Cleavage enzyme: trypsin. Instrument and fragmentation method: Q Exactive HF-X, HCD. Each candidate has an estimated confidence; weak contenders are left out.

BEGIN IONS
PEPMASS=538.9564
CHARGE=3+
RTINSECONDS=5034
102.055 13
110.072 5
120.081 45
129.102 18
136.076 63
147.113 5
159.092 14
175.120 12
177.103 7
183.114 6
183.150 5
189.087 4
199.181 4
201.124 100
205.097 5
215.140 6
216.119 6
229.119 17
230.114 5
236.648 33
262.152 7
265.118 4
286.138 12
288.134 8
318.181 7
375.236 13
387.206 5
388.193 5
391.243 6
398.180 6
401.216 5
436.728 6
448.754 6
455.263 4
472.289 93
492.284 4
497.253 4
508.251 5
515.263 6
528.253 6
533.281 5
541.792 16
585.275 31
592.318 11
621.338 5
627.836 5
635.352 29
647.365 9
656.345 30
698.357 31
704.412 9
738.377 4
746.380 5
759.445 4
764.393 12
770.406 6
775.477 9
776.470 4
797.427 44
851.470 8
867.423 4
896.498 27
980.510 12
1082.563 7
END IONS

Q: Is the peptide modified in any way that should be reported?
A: No, none.

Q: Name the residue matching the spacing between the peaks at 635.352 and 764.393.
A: Observed 129.041, residue mass 129.043, matched to glutamate (E).

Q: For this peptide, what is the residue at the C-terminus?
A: R = arginine.

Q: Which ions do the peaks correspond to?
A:
  102.06 immonium E
  120.08 immonium F
  136.08 immonium Y
  175.12 y1
  236.65 y4²⁺
  262.15 y2
  318.18 y5²⁺
  375.24 y3
  455.26 y4-NH3
  472.29 y4
  533.28 precursor-NH3³⁺
  635.35 y5
  746.38 y6-H2O
  764.39 y6
  851.47 b7
  980.51 b8

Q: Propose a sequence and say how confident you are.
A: LKEYLGFEYPLSR
ID confidence: high
Not ruled out: nothing close

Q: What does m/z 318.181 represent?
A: The peak at m/z 318.181 comes from y5²⁺, that is, the last 5 residues (YPLSR), charge 2+.

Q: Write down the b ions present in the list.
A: b7 and b8.